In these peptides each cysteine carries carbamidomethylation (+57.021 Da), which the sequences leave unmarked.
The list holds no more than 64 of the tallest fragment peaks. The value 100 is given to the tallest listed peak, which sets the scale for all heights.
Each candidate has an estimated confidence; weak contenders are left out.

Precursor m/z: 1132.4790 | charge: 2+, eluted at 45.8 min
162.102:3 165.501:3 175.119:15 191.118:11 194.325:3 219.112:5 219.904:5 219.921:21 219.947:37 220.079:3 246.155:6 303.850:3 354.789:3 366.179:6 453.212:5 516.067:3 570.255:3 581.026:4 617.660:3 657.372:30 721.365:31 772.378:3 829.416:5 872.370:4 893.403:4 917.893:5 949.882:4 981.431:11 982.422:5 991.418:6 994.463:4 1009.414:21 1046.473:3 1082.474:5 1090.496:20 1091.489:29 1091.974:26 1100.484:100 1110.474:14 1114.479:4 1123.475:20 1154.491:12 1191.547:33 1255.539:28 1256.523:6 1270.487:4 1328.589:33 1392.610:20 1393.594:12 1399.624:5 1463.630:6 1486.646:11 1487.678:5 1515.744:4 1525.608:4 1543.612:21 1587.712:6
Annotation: 1100.484 (precursor-CH4SO^2+), 1191.547 (y12-CH4SO), 721.365 (y7), 1255.539 (y12), 1009.414 (b9), 1543.612 (b14), 1392.610 (y13), 1090.496 (y11-CH4SO), 1123.475 (precursor-H2O^2+), 175.119 (y1), 1110.474 (b10), 1154.491 (y11), 191.118 (a2), 1463.630 (y14), 366.179 (b3), 991.418 (b9-H2O), 1587.712 (y16-CH4SO), 246.155 (y2), 829.416 (y9-CH4SO), 219.112 (b2), 453.212 (b4), 917.893 (y18-CH4SO^2+), 1082.474 (a10), 949.882 (y18^2+), 893.403 (y9), 872.370 (b8), 994.463 (y10), 1525.608 (b14-H2O), 1270.487 (b11)
Putative IDs: {"AFFSCTSAHTCTGDGTAM[Oxidation]VAR": 0.99}
PTMs: oxidation on M18
Explained intensity: 60%
Bond coverage: 12 of 20
Source protein: Succinate dehydrogenase [ubiquinone] flavoprotein subunit, mitochondrial (SdhA, Q94523)
Organism: Drosophila melanogaster
Residues the ladder does not order: A1-F2, C5-S7, G13-D14, G15-V19

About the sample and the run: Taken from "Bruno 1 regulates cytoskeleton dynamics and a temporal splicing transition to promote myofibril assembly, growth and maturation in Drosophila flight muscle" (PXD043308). Origin (species): Drosophila melanogaster. Sample conditions: material: flight muscle. Proteolysis: trypsin. The instrument was Q Exactive HF, and the fragmentation method was HCD.